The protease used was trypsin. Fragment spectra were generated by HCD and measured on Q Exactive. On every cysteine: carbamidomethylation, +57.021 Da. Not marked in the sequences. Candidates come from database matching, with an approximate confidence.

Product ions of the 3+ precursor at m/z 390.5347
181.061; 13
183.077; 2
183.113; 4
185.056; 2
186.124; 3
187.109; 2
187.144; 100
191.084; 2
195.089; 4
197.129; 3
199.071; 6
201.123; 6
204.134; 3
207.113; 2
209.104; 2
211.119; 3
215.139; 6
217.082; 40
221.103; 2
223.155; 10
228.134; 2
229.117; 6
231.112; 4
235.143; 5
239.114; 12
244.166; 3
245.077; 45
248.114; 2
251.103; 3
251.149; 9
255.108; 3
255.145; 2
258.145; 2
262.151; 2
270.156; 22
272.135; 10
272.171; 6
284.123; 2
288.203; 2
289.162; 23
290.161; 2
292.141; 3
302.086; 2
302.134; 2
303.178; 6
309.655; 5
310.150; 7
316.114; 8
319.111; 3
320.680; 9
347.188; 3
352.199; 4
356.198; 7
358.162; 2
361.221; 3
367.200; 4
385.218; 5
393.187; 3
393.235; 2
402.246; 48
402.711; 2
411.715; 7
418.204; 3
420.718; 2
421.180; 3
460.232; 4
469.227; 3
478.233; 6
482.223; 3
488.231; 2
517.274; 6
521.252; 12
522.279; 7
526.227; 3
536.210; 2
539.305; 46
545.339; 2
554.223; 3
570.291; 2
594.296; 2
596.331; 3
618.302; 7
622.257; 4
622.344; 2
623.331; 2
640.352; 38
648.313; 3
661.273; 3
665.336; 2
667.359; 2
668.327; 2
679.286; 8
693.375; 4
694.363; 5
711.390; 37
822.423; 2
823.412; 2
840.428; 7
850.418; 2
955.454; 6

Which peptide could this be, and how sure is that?
TLDEATHINR 99%

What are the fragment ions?
289.162: y2, 402.246: y3, 539.305: y4, 270.156: y4^2+, 640.352: y5, 320.680: y5^2+, 711.390: y6, 356.198: y6^2+, 840.428: y7, 420.718: y7^2+, 955.454: y8, 478.233: y8^2+, 215.139: b2, 272.135: y2-NH3, 385.218: y3-NH3, 522.279: y4-NH3, 622.344: y5-H2O, 623.331: y5-NH3, 693.375: y6-H2O, 694.363: y6-NH3, 822.423: y7-H2O, 823.412: y7-NH3, 411.715: y7-H2O^2+, 469.227: y8-H2O^2+, 197.129: b2-H2O, 187.144: a2, 201.123: internal LD-CO, 211.119: internal TH-CO, 217.082: internal DE-CO, 221.103: internal TH-H2O, 223.155: internal HI-CO, 228.134: internal IN, 229.117: internal LD, 239.114: internal TH, 245.077: internal DE, 251.149: internal HI, 284.123: internal EAT-H2O, 292.141: internal ATH-H2O, 302.134: internal EAT, 310.150: internal ATH, 316.114: internal DEA, 352.199: internal THI, 358.162: internal LDE

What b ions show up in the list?
b2.

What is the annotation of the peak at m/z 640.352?
The ion at m/z 640.352 is y5, corresponding to the last 5 residues (THINR), charge 1+.

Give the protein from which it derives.
Kinesin-like protein (LMXM_29_0350, E9B0F9), residues 277 to 286.